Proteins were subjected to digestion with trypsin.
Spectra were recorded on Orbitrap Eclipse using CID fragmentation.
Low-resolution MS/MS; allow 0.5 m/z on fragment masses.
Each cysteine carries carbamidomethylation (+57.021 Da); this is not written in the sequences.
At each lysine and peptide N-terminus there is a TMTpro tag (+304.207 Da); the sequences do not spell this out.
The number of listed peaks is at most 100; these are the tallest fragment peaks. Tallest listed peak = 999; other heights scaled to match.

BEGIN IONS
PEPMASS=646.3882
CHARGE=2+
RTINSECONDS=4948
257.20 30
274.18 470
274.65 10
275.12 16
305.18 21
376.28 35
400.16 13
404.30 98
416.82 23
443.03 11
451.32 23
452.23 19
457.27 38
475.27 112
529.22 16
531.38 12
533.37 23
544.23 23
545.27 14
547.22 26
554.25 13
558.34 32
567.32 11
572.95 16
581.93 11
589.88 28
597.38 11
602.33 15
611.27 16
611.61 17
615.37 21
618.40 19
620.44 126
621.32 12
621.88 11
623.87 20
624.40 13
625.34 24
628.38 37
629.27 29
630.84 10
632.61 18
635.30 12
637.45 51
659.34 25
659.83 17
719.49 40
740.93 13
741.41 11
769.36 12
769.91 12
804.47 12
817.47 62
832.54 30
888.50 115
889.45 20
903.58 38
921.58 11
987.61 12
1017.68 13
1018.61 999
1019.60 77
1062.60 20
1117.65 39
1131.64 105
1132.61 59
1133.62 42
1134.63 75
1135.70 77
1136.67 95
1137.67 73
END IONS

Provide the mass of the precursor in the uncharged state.
The neutral mass is 1290.762 Da, from (m/z − 1.00728) × 2.

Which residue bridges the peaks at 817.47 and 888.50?
For a gap of 71.03, the match is alanine (A), with residue mass 71.04.

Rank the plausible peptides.
VAPFLADVR
Posterior probability: 0.99
Competing matches: nothing close

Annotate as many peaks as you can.
257.20,y2-NH3
274.18,y2
376.28,a1
404.30,b1
457.27,b2-H2O
475.27,b2
637.45,p-H2O²⁺
719.49,b4
817.47,y7
832.54,b5
888.50,y8
889.45,y8 iso1
903.58,b6
1018.61,b7
1019.60,b7 iso1
1117.65,b8

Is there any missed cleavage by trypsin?
Missed cleavages: none.

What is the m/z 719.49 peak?
m/z 719.49 is assigned as b4, that is, the first 4 residues (VAPF), charge 1+.

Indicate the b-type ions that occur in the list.
b1, b2, b4, b5, b6, b7 and b8.

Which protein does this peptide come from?
Uncharacterized protein (KY5_6286, A0A291QIJ6), residues 167 to 175.